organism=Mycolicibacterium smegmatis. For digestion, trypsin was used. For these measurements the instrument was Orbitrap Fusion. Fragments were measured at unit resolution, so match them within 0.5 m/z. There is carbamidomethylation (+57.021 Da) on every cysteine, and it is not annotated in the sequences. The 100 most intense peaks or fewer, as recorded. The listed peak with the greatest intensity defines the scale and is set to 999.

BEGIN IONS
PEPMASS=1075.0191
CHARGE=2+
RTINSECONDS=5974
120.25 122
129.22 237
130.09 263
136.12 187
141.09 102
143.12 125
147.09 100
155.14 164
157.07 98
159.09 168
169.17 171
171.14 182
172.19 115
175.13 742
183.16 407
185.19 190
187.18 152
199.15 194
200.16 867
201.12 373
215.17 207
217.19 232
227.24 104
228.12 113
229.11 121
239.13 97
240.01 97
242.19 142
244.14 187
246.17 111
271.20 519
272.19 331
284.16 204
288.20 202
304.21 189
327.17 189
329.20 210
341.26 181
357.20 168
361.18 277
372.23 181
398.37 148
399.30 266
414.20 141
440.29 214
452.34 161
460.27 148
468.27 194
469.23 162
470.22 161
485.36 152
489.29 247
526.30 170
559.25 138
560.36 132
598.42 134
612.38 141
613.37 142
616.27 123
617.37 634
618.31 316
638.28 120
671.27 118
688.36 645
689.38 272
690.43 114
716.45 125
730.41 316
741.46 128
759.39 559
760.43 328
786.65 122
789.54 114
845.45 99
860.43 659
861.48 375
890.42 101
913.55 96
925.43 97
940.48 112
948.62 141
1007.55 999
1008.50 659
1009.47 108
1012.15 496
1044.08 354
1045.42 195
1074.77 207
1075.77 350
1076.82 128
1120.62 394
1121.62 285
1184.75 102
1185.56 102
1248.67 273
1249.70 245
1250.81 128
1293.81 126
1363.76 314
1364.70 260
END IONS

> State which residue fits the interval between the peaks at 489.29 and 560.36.
The gap comes to 71.07. The residue that fits is alanine (A), residue mass 71.04.

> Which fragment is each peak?
175.13: y1 +R | 361.18: y2 +W | 489.29: y3 +Q | 560.36: y4 +A | 617.37: y5 +G | 688.36: y6 +A | 759.39: y7 +A | 860.43: y8 +T | 1007.55: y9 +F | 1120.62: y10 +I | 1248.67: y11 +Q | 1363.76: y12 +D | 200.16: b2 +AQ | 271.20: b3 +A | 616.27: b6 +ESE | 183.16: b2-NH3 | 372.23: a4 | 120.25: F immonium | 159.09: W immonium | 618.31: y5 isotope | 689.38: y6 isotope | 760.43: y7 isotope | 861.48: y8 isotope | 1008.50: y9 isotope | 1121.62: y10 isotope | 1249.70: y11 isotope | 1364.70: y12 isotope

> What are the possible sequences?
AQAESEGLDQIFTAAGAQWR
Posterior probability: 99%
Alternatives: n/a

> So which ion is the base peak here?
At m/z 1007.55: y9, corresponding to the last 9 residues (FTAAGAQWR), charge 1+.

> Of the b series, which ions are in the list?
b2, b3 and b6.